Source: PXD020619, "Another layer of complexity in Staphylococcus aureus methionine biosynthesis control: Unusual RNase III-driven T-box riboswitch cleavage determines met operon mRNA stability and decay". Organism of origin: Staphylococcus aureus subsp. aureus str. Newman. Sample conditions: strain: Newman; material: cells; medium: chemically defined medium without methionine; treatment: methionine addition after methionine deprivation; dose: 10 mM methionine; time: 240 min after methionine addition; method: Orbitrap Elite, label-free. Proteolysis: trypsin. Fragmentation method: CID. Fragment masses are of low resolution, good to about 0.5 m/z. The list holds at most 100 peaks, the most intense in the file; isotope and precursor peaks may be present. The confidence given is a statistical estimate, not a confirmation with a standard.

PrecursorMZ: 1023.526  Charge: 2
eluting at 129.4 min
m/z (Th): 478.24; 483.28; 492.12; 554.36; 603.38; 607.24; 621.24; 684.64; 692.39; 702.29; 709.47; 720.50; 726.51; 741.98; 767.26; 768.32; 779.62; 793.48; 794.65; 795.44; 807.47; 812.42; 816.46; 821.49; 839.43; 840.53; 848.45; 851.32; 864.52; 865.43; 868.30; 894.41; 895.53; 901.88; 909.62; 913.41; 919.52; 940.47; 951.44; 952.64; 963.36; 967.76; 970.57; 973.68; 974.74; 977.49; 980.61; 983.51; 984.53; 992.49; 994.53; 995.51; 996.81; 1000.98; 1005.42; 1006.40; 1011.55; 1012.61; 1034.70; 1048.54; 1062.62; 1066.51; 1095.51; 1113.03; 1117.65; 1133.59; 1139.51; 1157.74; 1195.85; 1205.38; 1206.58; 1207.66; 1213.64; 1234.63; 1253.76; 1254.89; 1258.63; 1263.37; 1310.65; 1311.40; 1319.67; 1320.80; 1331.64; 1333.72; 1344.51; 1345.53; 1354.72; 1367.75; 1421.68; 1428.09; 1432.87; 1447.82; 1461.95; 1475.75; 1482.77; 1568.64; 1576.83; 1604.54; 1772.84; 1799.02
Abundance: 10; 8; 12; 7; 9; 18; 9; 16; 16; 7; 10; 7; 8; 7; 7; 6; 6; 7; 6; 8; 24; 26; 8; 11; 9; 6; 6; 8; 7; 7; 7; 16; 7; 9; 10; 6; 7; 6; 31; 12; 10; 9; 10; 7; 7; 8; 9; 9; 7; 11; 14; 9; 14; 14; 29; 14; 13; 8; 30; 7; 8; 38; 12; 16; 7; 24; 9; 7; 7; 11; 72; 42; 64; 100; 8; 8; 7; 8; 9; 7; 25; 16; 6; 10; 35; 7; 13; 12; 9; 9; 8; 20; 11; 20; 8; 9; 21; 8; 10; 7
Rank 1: IDQIENVTVDQVAEMITK (99%)
Mods: none | Theoretical neutral mass: 2045.0351 Da | Matched intensity: 22% | Bonds covered: 10 of 17 | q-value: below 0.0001 | Protein: 3-dehydroquinate dehydratase (aroD, A6QFB2) | Residues: 38-55 | Taxon: Staphylococcus aureus | Order taken from the database: I1-D2, Q3-I4, V9-D10, Q11-V12, E14-I16, T17-K18
Peak assignments: 621.24 y5, 692.39 y6, 919.52 y8, 1133.59 y10, 1234.63 y11, 1333.72 y12, 1447.82 y13, 1576.83 y14, 909.62 y16²⁺, 812.42 b7, 913.41 b8, 1354.72 b12, 1799.02 b16, 603.38 y5-H2O, 795.44 b7-NH3, 994.53 b9-H2O